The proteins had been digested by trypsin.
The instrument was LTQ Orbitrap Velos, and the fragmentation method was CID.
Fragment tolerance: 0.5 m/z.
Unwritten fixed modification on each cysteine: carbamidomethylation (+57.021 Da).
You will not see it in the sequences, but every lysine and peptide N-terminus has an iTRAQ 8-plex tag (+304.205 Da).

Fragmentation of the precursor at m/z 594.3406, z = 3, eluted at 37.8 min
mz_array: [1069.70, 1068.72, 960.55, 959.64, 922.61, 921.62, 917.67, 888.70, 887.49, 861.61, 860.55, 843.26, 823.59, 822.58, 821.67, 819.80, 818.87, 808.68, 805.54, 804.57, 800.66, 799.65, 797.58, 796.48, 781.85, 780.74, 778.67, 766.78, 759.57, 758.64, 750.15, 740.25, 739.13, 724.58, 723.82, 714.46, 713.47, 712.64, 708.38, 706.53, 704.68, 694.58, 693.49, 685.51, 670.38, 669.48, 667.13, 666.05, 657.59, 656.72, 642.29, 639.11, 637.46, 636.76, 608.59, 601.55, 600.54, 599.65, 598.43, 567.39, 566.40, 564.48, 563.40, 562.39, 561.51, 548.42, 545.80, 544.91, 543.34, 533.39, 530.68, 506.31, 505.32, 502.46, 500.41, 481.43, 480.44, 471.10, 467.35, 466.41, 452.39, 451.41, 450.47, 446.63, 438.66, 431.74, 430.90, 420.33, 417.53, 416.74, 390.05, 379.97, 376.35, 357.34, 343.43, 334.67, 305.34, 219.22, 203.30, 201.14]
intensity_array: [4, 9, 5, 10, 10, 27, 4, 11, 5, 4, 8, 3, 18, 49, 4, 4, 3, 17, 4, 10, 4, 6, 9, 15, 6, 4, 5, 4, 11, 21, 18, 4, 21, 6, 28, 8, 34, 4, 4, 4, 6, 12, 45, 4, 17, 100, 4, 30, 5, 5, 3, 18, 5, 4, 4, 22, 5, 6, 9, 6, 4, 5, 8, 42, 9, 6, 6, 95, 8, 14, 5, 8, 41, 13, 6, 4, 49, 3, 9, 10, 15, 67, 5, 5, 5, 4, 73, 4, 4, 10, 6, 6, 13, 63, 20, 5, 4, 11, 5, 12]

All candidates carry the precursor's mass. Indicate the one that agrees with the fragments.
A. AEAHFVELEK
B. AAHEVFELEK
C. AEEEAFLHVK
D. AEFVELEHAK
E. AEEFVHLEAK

Option A: AEAHFVELEK. Counting the matched b and y ions gives 17 for A, 13 for B, 6 for C, 5 for D and 7 for E.

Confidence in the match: secure, 99%
Interpreted peaks: 357.34 = b4^2+, 376.35 = b1, 430.90 = b5^2+, 451.41 = y1, 452.39 = y1 isotope, 480.44 = b6^2+, 505.32 = b2, 506.31 = b2 isotope, 544.91 = b7^2+, 548.42 = a3, 562.39 = y2-18, 601.55 = b8^2+, 639.11 = y8^2+, 666.05 = b9^2+, 693.49 = y3, 694.58 = y3 isotope, 713.47 = b4, 714.46 = b4 isotope, 804.57 = y4-18, 822.58 = y4, 823.59 = y4 isotope, 860.55 = b5, 861.61 = b5 isotope, 921.62 = y5, 922.61 = y5 isotope, 959.64 = b6, 960.55 = b6 isotope, 1068.72 = y6, 1069.70 = y6 isotope